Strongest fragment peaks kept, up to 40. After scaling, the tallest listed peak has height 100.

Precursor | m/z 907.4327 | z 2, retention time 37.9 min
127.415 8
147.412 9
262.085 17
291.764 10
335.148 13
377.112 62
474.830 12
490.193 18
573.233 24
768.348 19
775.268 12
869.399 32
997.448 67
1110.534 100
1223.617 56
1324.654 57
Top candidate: M[+15.9949]NDLTIIQTTQGFC[+57.0215]R, 0.99
Formula: C75H124N22O26S2
Share of listed intensity explained: 90%
Cleavages seen: 9 of 14
From protein: Phosphopentomutase (PGM2, Q96G03)
Species: Homo sapiens
Stretches of unproven order: M1-N2, T10-F13, C14-R15
Annotated peaks:
262.085,b(2)
335.148,y(2)
377.112,b(3)
490.193,b(4)
573.233,b(5)-H2O
768.348,y(6)
869.399,y(7)
997.448,y(8)
1110.534,y(9)
1223.617,y(10)
1324.654,y(11)

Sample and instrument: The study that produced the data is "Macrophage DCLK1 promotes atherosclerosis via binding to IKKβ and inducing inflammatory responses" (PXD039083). The sample was taken from Homo sapiens. The sample: strain: HEK293T; material: cell lysate immunoprecipitate; genotype: Flag-DCLK1 overexpression; extract: co-immunoprecipitation. Proteins were subjected to digestion with trypsin. Measured on Q Exactive Plus (HCD).